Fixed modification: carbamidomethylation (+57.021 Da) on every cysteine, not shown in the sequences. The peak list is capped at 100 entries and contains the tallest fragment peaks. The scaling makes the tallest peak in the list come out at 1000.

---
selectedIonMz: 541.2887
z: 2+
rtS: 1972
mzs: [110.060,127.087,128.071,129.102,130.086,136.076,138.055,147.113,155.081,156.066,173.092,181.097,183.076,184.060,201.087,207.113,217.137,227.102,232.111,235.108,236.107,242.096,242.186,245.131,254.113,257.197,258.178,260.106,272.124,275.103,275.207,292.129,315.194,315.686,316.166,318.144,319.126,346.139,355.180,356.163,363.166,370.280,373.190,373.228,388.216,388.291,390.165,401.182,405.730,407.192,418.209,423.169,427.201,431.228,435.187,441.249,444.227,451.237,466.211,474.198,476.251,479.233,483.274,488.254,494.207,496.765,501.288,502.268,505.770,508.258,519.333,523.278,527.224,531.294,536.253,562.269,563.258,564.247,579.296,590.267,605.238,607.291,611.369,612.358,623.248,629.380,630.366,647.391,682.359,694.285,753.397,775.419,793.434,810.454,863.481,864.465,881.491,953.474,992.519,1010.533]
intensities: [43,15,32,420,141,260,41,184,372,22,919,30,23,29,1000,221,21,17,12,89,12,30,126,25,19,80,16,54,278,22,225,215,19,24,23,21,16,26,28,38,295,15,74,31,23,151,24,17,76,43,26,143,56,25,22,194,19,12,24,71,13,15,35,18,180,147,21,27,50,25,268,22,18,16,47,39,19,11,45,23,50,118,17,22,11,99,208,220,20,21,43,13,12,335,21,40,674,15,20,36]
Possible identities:
1. AEAYQMLKK | firm
Elemental formula: C48H80N12O14S; Theoretical neutral mass: 1080.5638 Da; Precursor error: -0.8 ppm; Order not fixed by the main ion series: none
Peak labels:
m/z 129.102: y1-18
m/z 130.086: y1-17
m/z 136.076: immonium Y
m/z 147.113: y1
m/z 173.092: a2
m/z 183.076: b2-18
m/z 201.087: b2
m/z 207.113: int. AY-28
m/z 217.137: int. ML-28
m/z 232.111: int. QM-28
m/z 235.108: int. AY
m/z 242.186: int. LK
m/z 245.131: int. ML
m/z 254.113: b3-18
m/z 257.197: y2-18
m/z 258.178: y2-17
m/z 260.106: int. QM
m/z 272.124: b3
m/z 275.207: y2
m/z 292.129: int. YQ
m/z 315.686: y5-17^2
m/z 363.166: int. AYQ
m/z 370.280: y3-18
m/z 373.190: int. QML
m/z 373.228: int. MLK
m/z 388.291: y3
m/z 405.730: y6^2
m/z 407.192: a4
m/z 423.169: int. YQM
m/z 435.187: b4
m/z 441.249: y7^2
m/z 494.207: int. AYQM
m/z 496.765: y8-18^2
m/z 501.288: int. QMLK
m/z 505.770: y8^2
m/z 519.333: y4
m/z 536.253: int. YQML
m/z 630.366: y5-17
m/z 647.391: y5
m/z 694.285: b6
m/z 793.434: y6-17
m/z 810.454: y6
m/z 864.465: y7-17
m/z 881.491: y7
m/z 992.519: y8-18
m/z 1010.533: y8

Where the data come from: The sample was taken from Homo sapiens. The experiment used HCD for fragmentation.